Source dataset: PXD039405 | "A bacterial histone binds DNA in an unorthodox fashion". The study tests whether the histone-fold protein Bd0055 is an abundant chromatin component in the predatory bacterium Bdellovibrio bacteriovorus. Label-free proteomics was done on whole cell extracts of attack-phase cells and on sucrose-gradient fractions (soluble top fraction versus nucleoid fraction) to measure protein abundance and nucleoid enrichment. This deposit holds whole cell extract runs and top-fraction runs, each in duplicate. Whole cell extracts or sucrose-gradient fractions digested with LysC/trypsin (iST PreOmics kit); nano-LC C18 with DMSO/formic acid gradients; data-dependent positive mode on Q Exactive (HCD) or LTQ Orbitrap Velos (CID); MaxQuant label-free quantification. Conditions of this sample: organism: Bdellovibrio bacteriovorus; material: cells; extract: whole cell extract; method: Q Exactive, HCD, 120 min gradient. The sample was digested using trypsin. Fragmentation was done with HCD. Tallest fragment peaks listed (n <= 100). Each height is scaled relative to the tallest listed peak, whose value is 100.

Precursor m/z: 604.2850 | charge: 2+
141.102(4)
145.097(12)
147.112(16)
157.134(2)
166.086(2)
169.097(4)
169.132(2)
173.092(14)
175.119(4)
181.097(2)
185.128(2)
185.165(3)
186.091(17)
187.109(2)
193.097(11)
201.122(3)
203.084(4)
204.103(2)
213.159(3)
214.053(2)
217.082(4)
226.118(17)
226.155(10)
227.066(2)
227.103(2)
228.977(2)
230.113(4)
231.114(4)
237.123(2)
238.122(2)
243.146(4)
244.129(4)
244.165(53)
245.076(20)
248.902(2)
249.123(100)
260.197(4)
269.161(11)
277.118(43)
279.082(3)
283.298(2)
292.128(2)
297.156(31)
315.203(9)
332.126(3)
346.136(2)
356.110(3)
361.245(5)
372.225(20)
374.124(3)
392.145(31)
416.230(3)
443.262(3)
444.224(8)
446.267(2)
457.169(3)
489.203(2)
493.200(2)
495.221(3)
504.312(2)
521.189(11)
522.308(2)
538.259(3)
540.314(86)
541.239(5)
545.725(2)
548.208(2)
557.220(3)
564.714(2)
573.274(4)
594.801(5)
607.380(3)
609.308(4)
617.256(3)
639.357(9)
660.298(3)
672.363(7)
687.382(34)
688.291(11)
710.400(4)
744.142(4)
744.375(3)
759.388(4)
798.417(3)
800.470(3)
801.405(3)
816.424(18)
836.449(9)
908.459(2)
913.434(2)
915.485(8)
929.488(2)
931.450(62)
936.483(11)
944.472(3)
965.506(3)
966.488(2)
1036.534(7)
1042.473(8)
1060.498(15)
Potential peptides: {"FEDEFPAGAPK": 0.99}
Modified residues: none | Calculated mass: 1206.5557 Da | Share of listed intensity explained: 65% | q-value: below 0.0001 | Species: Bdellovibrio bacteriovorus | Order taken from the database: none
Peak labels: internal-PA-CO 141.102, y1 147.112, internal-PA 169.097, internal-ED-CO 217.082, internal-PAG 226.118, y2-H2O 226.155, internal-ED-H2O 227.066, y2 244.165, internal-ED 245.076, a2 249.123, b2 277.118, internal-PAGA 297.156, y3 315.203, y4 372.225, b3 392.145, y5 443.262, b4 521.189, y6 540.314, y7 687.382, y8-H2O 798.417, y8 816.424, y9-H2O 913.434, y9 931.450, y10 1060.498